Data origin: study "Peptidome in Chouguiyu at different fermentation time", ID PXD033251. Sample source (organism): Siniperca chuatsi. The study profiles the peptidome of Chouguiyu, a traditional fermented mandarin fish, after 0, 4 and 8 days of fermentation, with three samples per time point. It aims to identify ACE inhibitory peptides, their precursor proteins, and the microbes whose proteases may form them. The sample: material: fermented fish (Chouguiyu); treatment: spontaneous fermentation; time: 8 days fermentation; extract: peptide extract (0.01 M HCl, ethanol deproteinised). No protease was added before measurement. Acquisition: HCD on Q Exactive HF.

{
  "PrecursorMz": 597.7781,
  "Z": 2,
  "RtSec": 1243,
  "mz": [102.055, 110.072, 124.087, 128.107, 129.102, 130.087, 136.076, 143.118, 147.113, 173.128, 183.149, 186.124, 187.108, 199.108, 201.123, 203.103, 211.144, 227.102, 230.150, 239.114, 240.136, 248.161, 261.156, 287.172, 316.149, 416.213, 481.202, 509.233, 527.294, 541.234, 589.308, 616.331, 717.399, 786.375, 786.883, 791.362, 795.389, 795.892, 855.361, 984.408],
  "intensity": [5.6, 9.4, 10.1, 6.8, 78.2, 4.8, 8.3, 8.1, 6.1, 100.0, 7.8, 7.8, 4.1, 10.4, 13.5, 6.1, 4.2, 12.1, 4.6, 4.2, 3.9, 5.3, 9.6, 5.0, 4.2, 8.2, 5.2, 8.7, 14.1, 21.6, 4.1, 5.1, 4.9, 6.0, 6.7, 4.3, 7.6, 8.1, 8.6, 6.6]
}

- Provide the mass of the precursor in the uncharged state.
  In daltons, 1193.542, from (m/z − 1.00728) × 2.

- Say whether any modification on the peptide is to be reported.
  Yes, the following: oxidation on M7.

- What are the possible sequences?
  IPEGQFM(ox)DNK
Match probability: 99%

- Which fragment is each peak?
    129.102 y1-H2O
  541.234 y9^2
  261.156 y2
  509.233 y9-CH4SO^2
  855.361 y7
  183.149 a2
  984.408 y8
  147.113 y1
  102.055 imm E
  130.087 y1-NH3
  791.362 y7-CH4SO
  211.144 b2

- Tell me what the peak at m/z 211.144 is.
  The ion at m/z 211.144 is b2, corresponding to the first 2 residues (IP), charge 1+.

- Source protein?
  Fast skeletal muscle myosin heavy chain isoform 2 (G0YU49), residues 733 to 742; number of other genes with the same peptide: 4.

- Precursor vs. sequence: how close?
  A theoretical m/z of 597.7766 puts the error at +2.5 ppm.